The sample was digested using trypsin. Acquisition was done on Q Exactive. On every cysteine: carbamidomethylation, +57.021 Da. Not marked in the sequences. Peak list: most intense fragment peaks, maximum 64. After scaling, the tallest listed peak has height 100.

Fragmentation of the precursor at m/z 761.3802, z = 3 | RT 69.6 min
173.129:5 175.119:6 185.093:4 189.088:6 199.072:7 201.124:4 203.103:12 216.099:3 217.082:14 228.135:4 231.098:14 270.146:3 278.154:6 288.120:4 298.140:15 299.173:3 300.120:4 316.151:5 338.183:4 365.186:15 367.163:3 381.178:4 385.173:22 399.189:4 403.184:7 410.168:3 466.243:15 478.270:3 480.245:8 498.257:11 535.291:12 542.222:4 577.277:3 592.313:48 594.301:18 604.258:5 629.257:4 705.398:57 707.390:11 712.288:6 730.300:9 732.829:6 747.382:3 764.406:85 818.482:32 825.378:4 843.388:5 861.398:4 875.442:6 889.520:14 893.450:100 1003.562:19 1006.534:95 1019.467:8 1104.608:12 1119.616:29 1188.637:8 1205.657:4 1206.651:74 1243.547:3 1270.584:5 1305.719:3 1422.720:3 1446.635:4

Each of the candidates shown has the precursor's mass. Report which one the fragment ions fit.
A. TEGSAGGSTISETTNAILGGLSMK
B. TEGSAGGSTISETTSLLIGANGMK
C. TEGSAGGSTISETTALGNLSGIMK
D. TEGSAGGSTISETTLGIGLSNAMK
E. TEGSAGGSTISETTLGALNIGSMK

Answer: A, TEGSAGGSTISETTNAILGGLSMK.

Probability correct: 0.99
Fragment annotation: 278.154 -> y2, 365.186 -> y3, 478.270 -> y4, 535.291 -> y5, 592.313 -> y6, 705.398 -> y7, 818.482 -> y8, 889.520 -> y9, 1003.562 -> y10, 1104.608 -> y11, 1205.657 -> y12, 231.098 -> b2, 288.120 -> b3, 861.398 -> b10, 1188.637 -> y12-NH3, 542.222 -> b7-H2O, 629.257 -> b8-H2O, 730.300 -> b9-H2O, 843.388 -> b10-H2O, 1446.635 -> b16-H2O, 203.103 -> a2, 216.099 -> int GSA, 228.135 -> int LGG, 299.173 -> int NAI
Probably co-isolated: DTVSLLEGLQGAYR (2+), giving 175.119 -> y1, 217.082 -> b2, 316.151 -> b3, 338.183 -> y2, 403.184 -> b4, 466.243 -> y4, 594.301 -> y5, 707.390 -> y6, 764.406 -> y7, 893.450 -> y8, 1006.534 -> y9, 1119.616 -> y10, 1206.651 -> y11, 1305.719 -> y12